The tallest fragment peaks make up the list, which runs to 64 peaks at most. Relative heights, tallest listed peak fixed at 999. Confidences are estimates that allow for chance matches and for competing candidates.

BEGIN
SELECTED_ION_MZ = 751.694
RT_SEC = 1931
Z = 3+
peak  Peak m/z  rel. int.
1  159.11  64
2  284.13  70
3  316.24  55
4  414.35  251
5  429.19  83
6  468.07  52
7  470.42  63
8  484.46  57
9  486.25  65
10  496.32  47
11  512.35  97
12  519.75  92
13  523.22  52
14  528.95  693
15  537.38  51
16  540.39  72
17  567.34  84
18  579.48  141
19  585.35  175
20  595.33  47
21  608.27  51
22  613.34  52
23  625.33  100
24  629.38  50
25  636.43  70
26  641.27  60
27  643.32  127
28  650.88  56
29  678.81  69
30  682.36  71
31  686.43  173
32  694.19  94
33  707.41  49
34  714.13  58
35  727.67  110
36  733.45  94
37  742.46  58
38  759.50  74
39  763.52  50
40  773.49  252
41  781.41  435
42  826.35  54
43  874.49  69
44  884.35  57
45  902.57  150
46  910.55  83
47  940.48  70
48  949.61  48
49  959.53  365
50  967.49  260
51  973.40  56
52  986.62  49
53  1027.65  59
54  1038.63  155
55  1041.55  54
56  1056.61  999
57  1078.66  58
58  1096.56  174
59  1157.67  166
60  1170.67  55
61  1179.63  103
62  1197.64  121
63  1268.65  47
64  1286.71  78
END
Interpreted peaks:
- 414.35: y4
- 629.38: y6
- 686.43: y7
- 773.49: y8
- 902.57: y9
- 959.53: y10
- 1056.61: y11
- 528.95: y11++
- 1157.67: y12
- 579.48: y12++
- 1286.71: y13
- 470.42: b5
- 585.35: b6
- 682.36: b7
- 781.41: b8
- 967.49: b9
- 1096.56: b10
- 1197.64: b11
- 1038.63: y11-H2O
- 519.75: y11-H2O++
- 1268.65: y13-H2O
- 567.34: b6-H2O
- 763.52: b8-H2O
- 1179.63: b11-H2O
Top hit: VGPDTDPVWETPGESGSQPGLK (confidence 99%)
Modified residues: none; Formula: C98H149N25O36; Intensity explained: 66%; Bonds covered: 13 of 21; Neutral mass: 2252.060 Da

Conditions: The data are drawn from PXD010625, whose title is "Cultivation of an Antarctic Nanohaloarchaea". Sample details: run type: fraction series; organism: Candidatus Nanohaloarchaeum antarcticus with Halorubrum lacusprofundi (enrichment co-culture); material: cells (whole cell protein extract); extract: SDS-PAGE gel slice, in-gel trypsin digest; fraction: gel slice 175-315 kDa. Proteins were digested with trypsin. Acquired on Orbitrap Fusion Lumos. Fragments were measured at unit resolution, so match them within 0.5 m/z.